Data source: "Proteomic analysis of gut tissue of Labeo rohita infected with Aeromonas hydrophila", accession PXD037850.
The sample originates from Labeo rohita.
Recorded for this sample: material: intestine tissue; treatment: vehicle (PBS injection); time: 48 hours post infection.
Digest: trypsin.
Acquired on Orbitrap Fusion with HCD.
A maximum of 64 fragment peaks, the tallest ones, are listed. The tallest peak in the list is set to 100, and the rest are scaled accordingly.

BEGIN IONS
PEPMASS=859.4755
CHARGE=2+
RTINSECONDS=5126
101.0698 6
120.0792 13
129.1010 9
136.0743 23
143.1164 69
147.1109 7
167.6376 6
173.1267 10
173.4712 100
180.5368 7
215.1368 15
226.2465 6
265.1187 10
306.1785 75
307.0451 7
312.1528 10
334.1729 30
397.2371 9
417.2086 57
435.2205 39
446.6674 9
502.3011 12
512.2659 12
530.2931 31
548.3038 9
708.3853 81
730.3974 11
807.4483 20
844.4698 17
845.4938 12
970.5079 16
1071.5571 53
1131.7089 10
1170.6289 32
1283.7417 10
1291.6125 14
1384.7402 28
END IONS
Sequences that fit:
1) (+57.02)-LYTLVTYVPVTTYK, probability 0.65
Precursor neutral mass: 1716.936 Da
Assigned peaks:
y(1)-H2O 129.1010
imm(Y) 136.0743
a(1) 143.1164
y(1) 147.1109
internal TL 215.1368
a(2) 306.1785
b(2) 334.1729
internal VPVT 397.2371
b(3)-H2O 417.2086
b(3) 435.2205
y(4) 512.2659
b(4)-H2O 530.2931
b(4) 548.3038
y(6) 708.3853
b(6)-H2O 730.3974
y(7) 807.4483
y(8) 970.5079
y(9) 1071.5571
y(10) 1170.6289
y(12) 1384.7402